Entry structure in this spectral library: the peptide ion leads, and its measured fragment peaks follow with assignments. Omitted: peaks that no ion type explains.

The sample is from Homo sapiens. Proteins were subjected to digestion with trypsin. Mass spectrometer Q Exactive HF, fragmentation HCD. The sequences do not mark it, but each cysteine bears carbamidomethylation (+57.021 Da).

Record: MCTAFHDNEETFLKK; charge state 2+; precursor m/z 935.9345
120.081 26 imm. F
129.102 100 y1-H2O
130.086 11 y1-NH3
133.043 4 imm. C(cam)
147.113 20 y1
242.186 15 internal LK
253.093 3 internal HD
257.197 9 y2-H2O
264.083 4 a2
275.208 33 y2
285.135 3 internal FH
292.078 16 b2
333.122 4 internal CTA
375.115 8 b3-H2O
388.292 11 y3
393.126 9 b3
446.152 9 b4-H2O
464.163 6 b4
535.360 6 y4
618.225 3 b10²⁺
630.815 8 y10²⁺
636.408 7 y5
659.745 8 b11-H2O²⁺
668.750 5 b11²⁺
704.349 5 y11²⁺
720.296 4 a6
739.867 4 y12²⁺
748.290 7 b6
790.391 8 y13²⁺
863.316 5 b7
870.406 5 y14²⁺
926.922 5 prec-H2O²⁺
927.419 6 prec-NH3²⁺
1008.538 6 y8
1106.404 4 b9
1123.564 10 y9
1235.444 4 b10
1260.623 14 y10
1318.484 4 b11-H2O
1336.495 4 b11
1407.690 7 y11
1465.554 4 b12-H2O
1483.561 6 b12
1596.647 8 b13
Certainty: confident, 99%